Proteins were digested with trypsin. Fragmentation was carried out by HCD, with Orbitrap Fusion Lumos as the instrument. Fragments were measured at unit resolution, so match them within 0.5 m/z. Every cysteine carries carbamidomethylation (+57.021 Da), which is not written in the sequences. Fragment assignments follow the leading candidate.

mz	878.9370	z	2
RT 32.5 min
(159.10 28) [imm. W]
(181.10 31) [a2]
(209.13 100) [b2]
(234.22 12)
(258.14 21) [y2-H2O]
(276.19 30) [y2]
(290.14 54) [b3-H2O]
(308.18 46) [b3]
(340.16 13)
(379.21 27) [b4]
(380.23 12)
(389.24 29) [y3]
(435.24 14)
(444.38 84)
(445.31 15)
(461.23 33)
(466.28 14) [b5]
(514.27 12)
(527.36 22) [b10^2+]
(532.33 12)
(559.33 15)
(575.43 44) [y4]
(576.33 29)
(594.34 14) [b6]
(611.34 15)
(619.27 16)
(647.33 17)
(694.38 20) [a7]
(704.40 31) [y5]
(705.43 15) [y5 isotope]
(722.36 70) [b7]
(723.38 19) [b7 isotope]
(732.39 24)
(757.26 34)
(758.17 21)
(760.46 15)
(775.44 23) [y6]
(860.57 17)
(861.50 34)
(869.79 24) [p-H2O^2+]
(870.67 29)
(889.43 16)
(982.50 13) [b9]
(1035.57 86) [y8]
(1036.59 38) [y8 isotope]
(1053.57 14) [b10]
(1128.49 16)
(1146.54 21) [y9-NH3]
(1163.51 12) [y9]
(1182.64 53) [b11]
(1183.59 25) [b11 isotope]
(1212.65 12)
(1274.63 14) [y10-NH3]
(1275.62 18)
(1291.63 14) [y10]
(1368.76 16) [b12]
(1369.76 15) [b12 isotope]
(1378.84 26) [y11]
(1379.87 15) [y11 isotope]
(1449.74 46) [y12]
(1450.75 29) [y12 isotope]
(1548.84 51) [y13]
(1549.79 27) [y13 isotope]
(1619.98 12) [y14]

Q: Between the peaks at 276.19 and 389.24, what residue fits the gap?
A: Subtraction gives 113.05, which matches the residue mass of leucine or isoleucine (L/I) (113.08).

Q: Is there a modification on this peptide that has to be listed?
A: No, there is none to report.

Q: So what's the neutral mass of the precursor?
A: From (m/z − 1.00728) × 2 we get 1755.859 Da.

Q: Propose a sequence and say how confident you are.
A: HAVASQQPYAEWLEK (prob. 0.99)